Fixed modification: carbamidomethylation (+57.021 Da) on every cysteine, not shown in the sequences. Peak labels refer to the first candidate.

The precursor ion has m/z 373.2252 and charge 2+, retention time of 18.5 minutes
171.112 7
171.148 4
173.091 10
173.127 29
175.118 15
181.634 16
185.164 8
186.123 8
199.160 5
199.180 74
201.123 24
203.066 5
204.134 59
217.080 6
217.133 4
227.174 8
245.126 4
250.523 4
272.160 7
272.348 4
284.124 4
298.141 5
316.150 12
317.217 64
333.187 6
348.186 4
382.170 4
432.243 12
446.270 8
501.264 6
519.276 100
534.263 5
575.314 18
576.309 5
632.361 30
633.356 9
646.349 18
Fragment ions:
mz,ion
204.134,y2
317.217,y3
432.243,y4
519.276,y5
632.361,y6
227.174,b2
186.123,y2-H2O
501.264,y5-H2O
199.180,a2
171.112,int(LG)
173.127,int(IS-CO)
201.123,int(IS)
203.066,int(SD)
298.141,int(ISD-H2O)
316.150,int(ISD)
Best hit: LISDLGK
P(correct): 50%
Could also be: LLSDLGK, 50%
The I/L forms fit the peaks equally well.
Observed mass: 744.436 Da

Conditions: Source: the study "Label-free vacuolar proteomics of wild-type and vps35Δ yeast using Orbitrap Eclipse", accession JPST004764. The origin of the sample is Saccharomyces cerevisiae. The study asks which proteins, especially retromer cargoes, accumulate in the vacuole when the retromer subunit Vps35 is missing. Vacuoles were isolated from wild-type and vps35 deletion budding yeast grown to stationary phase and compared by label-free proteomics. Vacuole isolation from stationary-phase cells; digestion with the Preomics iST kit; label-free DDA on an Orbitrap Eclipse with FAIMS (-45/-65 V); Proteome Discoverer search against UniProt yeast, 1% FDR. Sample details: strain: BY4741; material: isolated vacuoles; genotype: vps35 deletion; time: stationary phase. Digest: trypsin. For these measurements the instrument was Orbitrap Eclipse and fragmentation was done by HCD.